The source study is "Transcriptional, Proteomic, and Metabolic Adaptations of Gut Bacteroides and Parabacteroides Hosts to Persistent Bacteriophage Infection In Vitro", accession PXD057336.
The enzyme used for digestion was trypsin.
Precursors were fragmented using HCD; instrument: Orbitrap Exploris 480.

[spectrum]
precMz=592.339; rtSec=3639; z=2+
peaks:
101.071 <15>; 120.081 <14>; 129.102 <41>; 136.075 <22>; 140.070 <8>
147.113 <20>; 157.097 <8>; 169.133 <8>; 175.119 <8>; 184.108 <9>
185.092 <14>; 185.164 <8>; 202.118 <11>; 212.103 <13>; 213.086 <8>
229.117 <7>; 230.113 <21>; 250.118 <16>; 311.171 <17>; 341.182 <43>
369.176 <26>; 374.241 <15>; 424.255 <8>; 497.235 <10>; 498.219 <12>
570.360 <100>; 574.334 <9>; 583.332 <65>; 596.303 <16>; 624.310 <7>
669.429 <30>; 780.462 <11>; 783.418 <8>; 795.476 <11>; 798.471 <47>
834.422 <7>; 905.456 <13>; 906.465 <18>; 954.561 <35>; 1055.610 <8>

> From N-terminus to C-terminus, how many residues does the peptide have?
Residues: 11.

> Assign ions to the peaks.
147.113 is y1 | 374.241 is y3 | 570.360 is y5 | 669.429 is y6 | 798.471 is y7 | 954.561 is y9 | 1055.610 is y10 | 230.113 is b2 | 129.102 is y1-H2O | 780.462 is y7-H2O | 212.103 is b2-H2O | 213.086 is b2-NH3 | 369.176 is b4-NH3 | 497.235 is b5-H2O | 498.219 is b5-NH3 | 596.303 is b6-H2O | 906.465 is b9-H2O | 101.071 is a1 | 202.118 is a2 | 583.332 is p-H2O++ | 157.097 is internal-GV | 229.117 is internal-VE | 311.171 is internal-PVN | 424.255 is internal-PVNL

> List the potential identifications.
1. QTGVEVPVNLK: firm

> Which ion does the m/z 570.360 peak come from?
m/z 570.360 is y5: the last 5 residues (PVNLK), charge 1+.